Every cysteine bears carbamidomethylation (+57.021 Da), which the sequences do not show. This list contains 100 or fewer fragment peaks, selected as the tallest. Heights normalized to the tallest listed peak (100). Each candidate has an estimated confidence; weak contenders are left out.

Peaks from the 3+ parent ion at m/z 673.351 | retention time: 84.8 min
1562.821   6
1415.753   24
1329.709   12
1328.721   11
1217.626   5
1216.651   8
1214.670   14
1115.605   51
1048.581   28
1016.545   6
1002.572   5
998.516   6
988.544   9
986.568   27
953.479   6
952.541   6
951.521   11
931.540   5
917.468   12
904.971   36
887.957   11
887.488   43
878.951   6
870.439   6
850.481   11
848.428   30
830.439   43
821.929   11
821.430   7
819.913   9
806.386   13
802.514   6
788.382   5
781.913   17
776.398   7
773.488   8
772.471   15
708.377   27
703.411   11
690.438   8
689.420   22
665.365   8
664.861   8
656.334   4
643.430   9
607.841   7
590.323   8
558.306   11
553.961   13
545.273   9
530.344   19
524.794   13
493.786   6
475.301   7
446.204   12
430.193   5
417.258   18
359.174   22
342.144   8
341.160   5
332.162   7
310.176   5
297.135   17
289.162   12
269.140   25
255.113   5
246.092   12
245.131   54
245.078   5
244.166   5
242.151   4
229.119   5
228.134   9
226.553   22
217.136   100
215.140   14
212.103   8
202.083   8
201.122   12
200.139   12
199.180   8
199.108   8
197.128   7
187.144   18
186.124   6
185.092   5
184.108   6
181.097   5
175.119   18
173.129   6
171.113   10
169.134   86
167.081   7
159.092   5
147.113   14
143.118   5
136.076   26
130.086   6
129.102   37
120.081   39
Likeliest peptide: LMNPFSNVEVDEIIKNR
Confidence: confident
PTMs: none
Molecular formula: C88H144N24O28S
Share of listed intensity explained: 51%
Bond coverage: 15 of 16
Neutral mass: 2017.031 Da
Residues whose order the peaks leave open: L1-M2
What each peak is:
immonium F	120.08
y1	175.12
internal-NP-28	184.11
internal-VE-28	201.12
internal-SN	202.08
internal-NP	212.10
a2	217.14
internal-VE	229.12
internal-DE	245.08
b2	245.13
internal-MN	246.09
y2	289.16
internal-PFS	332.16
b3-18	341.16
b3-17	342.14
b3	359.17
y3	417.26
internal-SNVE	430.19
internal-NPFS	446.20
y8^2+	493.79
y4	530.34
internal-PFSNV	545.27
y14^3+	553.96
y9^2+	558.31
y10^2+	607.84
y5	643.43
y11^2+	664.86
y11^2+ M+1	665.37
y12^2+	708.38
y6	772.47
y13^2+	781.91
y14-18^2+	821.43
y14-17^2+	821.93
y14^2+	830.44
y15-17^2+	878.95
y7	887.49
y8	986.57
y9	1115.61
y10	1214.67
y11	1328.72
y12	1415.75
y13	1562.82
Probable second peptide in the scan: VKGFLQDEVAEIGATVTIK/3 at m/z 673.37, with y1 147.11, y7 689.42, b8 917.47, b9 1016.55, b12 1329.71

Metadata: The sample is from Fervidobacterium pennivorans DSM 9078. Experimental condition: strain: DSM 9078; genome: CP003260. Protease for the digest: trypsin. Data were collected on Orbitrap Exploris 480.